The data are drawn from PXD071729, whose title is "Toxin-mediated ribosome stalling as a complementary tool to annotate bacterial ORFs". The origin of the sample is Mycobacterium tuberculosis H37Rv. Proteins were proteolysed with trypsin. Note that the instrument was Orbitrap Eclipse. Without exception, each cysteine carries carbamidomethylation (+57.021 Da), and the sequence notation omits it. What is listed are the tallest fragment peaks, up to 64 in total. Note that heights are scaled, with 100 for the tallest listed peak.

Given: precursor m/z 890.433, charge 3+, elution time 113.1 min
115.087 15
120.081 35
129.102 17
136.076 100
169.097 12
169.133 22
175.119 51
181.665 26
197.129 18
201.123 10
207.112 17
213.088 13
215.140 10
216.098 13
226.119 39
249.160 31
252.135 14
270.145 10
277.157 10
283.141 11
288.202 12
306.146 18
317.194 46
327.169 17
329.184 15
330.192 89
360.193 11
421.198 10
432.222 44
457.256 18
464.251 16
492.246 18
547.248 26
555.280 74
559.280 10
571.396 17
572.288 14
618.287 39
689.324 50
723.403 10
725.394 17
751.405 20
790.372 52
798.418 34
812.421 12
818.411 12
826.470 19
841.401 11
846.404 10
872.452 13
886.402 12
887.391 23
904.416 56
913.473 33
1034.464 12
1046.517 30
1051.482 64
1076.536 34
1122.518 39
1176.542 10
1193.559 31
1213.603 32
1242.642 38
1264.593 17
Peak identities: 175.119 y1 +R, 317.194 y3 +AA, 432.222 y4 +D, 547.248 y5 +D, 618.287 y6 +A, 689.324 y7 +A, 790.372 y8 +T, 904.416 y9 +N, 1051.482 y10 +F, 1122.518 y11 +A, 1193.559 y12 +A, 1264.593 y13 +A, 277.157 b2 +LY, 492.246 b5 +SGA, 818.411 b8 +PQT, 1046.517 b10 +LD, 1242.642 b12 +PV, 886.402 y9-H2O, 887.391 y9-NH3, 1034.464 y10-NH3, 1176.542 y12-NH3, 913.473 b9-H2O, 249.160 a2, 464.251 a5, 169.097 internal AP, 169.133 internal PV-CO, 197.129 internal PV, 213.088 internal DP, 215.140 internal TL, 216.098 internal NT, 226.119 internal PQ, 306.146 internal YAA, 327.169 internal PQT, 360.193 internal PVY, 555.280 internal PQTLD, 120.081 imm F, 136.076 imm Y
ID: LYSGAPQTLDPVYAAAFNTAADDAAR
Estimated probability: 0.99
Mods: none; Formula: C118H177N31O40; Monoisotopic mass: 2668.2769 Da; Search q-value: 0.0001; Source protein: Deoxyguanosinetriphosphate triphosphohydrolase-like protein (dgt, P9WNY7); Position in protein: 374-399; Residues whose order the peaks leave open: L1-Y2, S3-A5, P6-T8, L9-D10, P11-V12